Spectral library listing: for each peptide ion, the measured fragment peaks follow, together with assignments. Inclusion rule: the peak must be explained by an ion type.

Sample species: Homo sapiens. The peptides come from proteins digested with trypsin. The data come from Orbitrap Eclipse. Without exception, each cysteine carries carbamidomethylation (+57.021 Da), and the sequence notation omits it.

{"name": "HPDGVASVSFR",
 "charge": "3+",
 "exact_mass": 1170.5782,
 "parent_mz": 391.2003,
 "mass_to_charge": [110.071, 120.080, 158.092, 175.118, 235.117, 322.188, 332.136, 407.168, 409.219, 460.231, 506.236, 508.284, 559.258, 595.319, 666.358],
 "intensity": [327, 318, 100, 427, 250, 150, 169, 238, 999, 114, 293, 268, 118, 331, 127],
 "label": ["imm(H)", "imm(F)", "y1-NH3+", "y1+", "b2+", "y2+", "b3-H2O+", "b4+", "y3+", "y9-H2O++", "b5+", "y4+", "b6-H2O+", "y5+", "y6+"]}
P(correct): 0.99

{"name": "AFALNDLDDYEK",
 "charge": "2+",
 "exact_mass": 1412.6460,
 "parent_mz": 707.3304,
 "mass_to_charge": [120.080, 136.075, 147.112, 191.117, 219.112, 290.149, 439.217, 554.246, 669.272, 782.354, 897.383, 994.401, 1011.426, 1124.509, 1195.549],
 "intensity": [304, 134, 122, 746, 941, 680, 160, 145, 190, 289, 307, 201, 999, 622, 796],
 "label": ["imm(F)", "imm(Y)", "y1+", "a2+", "b2+", "b3+", "y3+", "y4+", "y5+", "y6+", "y7+", "y8-NH3+", "y8+", "y9+", "y10+"]}
P(correct): 0.99

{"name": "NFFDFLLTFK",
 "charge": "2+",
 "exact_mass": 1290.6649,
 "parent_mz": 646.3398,
 "mass_to_charge": [120.080, 147.113, 234.123, 262.118, 263.102, 395.230, 409.181, 508.310, 621.393, 768.470, 883.496, 1030.561],
 "intensity": [875, 232, 999, 246, 116, 213, 121, 231, 131, 148, 515, 672],
 "label": ["imm(F)", "y1+", "a2+", "b2+", "int(FD)", "y3+", "b3+", "y4+", "y5+", "y6+", "y7+", "y8+"]}
P(correct): 0.99

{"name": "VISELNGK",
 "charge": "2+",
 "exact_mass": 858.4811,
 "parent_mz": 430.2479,
 "mass_to_charge": [84.081, 86.096, 129.102, 147.112, 185.164, 204.134, 213.159, 301.152, 318.177, 330.165, 414.232, 560.304, 629.326, 647.336, 760.418],
 "intensity": [53, 428, 167, 121, 947, 77, 155, 60, 200, 71, 75, 59, 72, 999, 185],
 "label": ["imm(K-NH3)", "imm(L/I)", "y1-H2O+", "y1+", "a2+", "y2+", "b2+", "y3-NH3+", "y3+", "int(ISE)", "y4-NH3+", "y5+", "y6-H2O+", "y6+", "y7+"]}
P(correct): 0.99

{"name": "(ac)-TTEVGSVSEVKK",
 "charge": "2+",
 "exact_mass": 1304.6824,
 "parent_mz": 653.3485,
 "mass_to_charge": [129.102, 147.112, 227.102, 275.206, 356.145, 374.155, 473.221, 581.818, 590.349, 689.419, 776.445, 833.472, 932.538],
 "intensity": [134, 91, 197, 97, 286, 398, 121, 95, 93, 115, 146, 999, 563],
 "label": ["y1-H2O+", "y1+", "b2-H2O+", "y2+", "b3-H2O+", "b3+", "b4+", "y11++", "y5+", "y6+", "y7+", "y8+", "y9+"]}
P(correct): 0.99